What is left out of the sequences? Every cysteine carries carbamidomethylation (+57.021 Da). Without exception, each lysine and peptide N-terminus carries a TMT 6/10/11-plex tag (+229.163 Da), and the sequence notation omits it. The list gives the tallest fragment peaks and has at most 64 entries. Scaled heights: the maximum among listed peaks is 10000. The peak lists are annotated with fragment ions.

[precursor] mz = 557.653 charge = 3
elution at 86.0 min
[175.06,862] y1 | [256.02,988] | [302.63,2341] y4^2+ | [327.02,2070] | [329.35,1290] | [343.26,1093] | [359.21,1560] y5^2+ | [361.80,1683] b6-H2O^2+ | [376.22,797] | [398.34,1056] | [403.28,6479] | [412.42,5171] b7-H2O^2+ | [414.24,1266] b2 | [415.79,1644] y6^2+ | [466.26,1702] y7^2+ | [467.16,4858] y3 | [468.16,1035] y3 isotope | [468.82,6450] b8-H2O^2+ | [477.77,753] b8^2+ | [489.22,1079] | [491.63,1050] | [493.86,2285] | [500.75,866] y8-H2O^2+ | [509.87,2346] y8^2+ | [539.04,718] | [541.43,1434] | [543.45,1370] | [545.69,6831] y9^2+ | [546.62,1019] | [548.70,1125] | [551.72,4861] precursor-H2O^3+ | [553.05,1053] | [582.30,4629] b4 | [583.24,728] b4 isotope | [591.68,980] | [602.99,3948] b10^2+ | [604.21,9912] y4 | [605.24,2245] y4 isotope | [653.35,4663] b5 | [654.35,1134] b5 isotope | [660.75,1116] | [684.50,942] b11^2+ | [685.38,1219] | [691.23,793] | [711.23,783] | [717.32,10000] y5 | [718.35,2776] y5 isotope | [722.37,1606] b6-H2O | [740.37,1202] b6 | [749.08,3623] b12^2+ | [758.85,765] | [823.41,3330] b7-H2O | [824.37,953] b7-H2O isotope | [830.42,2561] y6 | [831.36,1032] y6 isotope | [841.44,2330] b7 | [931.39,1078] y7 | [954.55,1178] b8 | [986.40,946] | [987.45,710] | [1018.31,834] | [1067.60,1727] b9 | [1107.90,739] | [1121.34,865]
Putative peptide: ALPAASTILHYER (confidence 99%)
Intensity explained: 75%
Backbone bonds with an ion: 10 of 12
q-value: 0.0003
Protein match: Papilin (PAPLN, O95428)
Location: 245-257
Taxon: Homo sapiens
Measured neutral mass: 1669.937 Da

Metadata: Material from Homo sapiens was analysed. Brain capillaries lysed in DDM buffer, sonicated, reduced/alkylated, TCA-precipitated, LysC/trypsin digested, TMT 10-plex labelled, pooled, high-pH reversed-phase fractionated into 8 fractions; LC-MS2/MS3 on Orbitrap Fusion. Proteolysis was carried out with trypsin. Instrument: Orbitrap Fusion; fragmentation: CID. Fragments were measured at unit resolution, so match them within 0.5 m/z.